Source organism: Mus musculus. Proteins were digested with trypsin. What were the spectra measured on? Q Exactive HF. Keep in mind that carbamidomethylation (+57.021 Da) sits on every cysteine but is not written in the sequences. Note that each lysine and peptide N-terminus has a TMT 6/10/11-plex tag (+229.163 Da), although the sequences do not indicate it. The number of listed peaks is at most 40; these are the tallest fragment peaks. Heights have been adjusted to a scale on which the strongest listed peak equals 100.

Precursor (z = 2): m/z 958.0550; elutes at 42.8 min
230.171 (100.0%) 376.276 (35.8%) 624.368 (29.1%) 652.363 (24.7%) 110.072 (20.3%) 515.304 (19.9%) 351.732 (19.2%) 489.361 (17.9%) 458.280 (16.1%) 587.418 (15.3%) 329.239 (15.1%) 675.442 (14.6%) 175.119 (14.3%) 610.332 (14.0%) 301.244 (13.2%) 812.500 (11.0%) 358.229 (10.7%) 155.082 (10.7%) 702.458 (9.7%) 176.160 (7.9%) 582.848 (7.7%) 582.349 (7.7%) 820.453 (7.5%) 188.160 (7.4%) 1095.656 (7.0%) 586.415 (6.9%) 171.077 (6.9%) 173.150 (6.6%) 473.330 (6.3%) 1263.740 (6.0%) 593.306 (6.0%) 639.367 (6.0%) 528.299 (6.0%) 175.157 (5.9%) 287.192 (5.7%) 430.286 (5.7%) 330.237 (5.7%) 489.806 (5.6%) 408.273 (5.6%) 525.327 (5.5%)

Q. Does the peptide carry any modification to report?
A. None to report.

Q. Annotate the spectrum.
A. y1 +K = 376.276, y2 +L = 489.361, y3 +W = 675.442, y4 +H = 812.500, y7 +PSV = 1095.656, y9 +PA = 1263.740, b1 +V = 329.239, b2 +E = 458.280, b3 +G = 515.304, b4 +H = 652.363, b6 +PA = 820.453, a1 = 301.244, a2 = 430.286, a4 = 624.368, immonium H = 110.072, tag ion = 230.171

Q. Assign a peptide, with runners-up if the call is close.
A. VEGHPAPSVHWLK
Estimated probability: 0.99
Other candidates: n/a